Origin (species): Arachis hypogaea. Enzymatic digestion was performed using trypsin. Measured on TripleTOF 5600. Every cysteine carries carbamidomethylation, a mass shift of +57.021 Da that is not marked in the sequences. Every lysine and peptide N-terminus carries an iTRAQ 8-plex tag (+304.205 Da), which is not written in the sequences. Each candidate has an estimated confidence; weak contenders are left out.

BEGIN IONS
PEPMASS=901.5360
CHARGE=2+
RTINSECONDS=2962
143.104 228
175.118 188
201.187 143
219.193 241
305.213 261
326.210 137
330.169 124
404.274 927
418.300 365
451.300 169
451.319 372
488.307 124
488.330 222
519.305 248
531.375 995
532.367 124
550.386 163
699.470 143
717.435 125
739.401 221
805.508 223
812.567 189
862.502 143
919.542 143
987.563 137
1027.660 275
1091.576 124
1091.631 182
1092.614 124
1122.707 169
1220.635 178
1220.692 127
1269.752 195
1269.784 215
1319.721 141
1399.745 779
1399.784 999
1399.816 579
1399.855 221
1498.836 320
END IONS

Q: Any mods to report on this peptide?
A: Nope.

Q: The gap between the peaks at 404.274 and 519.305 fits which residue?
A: The two peaks differ by 115.031; this matches aspartate (D), residue mass 115.027.

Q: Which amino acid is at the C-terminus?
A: Lysine, symbol K.

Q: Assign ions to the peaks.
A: 451.319 = y1, 404.274 = b1, 519.305 = b2, 717.435 = b4, 1220.692 = b8, 305.213 = tag ion

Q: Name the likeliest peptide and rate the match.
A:
- VDVVLNEFMK: 0.99

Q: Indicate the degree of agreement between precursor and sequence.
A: The calculated value is m/z 901.5207, and the resulting error is +16.9 ppm.